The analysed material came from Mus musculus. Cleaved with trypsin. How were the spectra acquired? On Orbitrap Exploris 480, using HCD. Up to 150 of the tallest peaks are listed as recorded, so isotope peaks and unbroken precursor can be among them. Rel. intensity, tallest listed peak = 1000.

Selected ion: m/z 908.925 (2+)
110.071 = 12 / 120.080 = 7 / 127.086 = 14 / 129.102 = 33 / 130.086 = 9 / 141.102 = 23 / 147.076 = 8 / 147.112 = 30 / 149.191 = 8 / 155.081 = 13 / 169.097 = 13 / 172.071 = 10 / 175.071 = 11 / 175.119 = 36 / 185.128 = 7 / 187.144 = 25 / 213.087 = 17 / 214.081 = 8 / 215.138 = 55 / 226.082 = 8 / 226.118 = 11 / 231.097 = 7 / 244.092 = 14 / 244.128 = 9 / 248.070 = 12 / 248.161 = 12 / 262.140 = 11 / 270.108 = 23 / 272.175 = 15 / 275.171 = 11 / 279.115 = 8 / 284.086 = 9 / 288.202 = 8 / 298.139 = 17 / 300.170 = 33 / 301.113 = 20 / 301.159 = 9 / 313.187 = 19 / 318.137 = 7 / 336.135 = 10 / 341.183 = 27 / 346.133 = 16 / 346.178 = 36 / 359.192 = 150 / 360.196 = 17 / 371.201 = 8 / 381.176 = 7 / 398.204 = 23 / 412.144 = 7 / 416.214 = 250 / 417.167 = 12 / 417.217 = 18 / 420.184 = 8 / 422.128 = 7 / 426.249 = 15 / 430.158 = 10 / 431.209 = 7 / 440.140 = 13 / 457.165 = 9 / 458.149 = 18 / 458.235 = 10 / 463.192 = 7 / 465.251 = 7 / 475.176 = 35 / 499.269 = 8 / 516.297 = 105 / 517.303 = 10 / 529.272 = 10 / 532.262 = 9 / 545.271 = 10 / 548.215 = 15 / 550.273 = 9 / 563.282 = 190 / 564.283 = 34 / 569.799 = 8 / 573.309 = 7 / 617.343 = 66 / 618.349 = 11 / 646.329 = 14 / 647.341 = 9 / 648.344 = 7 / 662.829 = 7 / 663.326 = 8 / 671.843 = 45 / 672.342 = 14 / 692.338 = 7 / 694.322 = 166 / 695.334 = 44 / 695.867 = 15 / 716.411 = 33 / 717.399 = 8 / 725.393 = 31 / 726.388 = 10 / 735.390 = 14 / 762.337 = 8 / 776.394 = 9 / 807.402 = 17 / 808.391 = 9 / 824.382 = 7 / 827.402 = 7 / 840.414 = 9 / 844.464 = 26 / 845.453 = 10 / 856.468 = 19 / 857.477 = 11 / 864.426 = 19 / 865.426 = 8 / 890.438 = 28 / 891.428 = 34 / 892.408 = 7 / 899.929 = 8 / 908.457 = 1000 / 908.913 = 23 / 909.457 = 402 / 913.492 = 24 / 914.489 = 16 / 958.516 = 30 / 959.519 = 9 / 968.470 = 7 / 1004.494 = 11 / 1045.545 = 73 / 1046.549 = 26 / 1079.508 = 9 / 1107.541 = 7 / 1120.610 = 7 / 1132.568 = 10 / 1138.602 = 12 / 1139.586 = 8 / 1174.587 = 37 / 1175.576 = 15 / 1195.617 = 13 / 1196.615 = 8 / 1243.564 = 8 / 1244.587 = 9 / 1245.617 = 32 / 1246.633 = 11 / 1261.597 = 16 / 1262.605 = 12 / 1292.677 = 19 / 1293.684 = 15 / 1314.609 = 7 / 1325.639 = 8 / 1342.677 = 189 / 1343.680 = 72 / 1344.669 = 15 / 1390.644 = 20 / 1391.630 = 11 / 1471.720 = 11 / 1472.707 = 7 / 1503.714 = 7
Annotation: y(1) +R 175.119, y(2) +L 288.202, y(4) +PM 516.297, y(5) +T 617.343, y(6) +V 716.411, y(7) +Q 844.464, y(8) +N 958.516, y(9) +S 1045.545, y(10) +E 1174.587, y(11) +A 1245.617, y(12) +P 1342.677, y(12)++ 671.843, y(13) +E 1471.720, b(2) +SS 175.071, b(4) +GN 346.133, b(5) +E 475.176, y(4)-NH3 499.269, y(12)-NH3 1325.639, y(12)-NH3++ 663.326, b(3)-H2O 214.081, b(5)-H2O 457.165, b(5)-NH3 458.149, a(2) 147.076, precursor-H2O++ 899.929, int(EPA) 298.139, int(GNE) 301.113, y(4) isotope 517.303, y(5) isotope 618.349, y(12)++ isotope 672.342, y(8) isotope 959.519, y(9) isotope 1046.549, y(12) isotope 1343.680
Best match: SSGNEPAESNQVTPMLR
ID confidence: secure
Not ruled out: none close
Modifications: none
Molecular formula: C73H121N23O29S
Calculated mass: 1815.8421 Da
Explained intensity: 21%
Bond coverage: 13 of 16
Order not shown by the fragments: G3-N4, P14-M15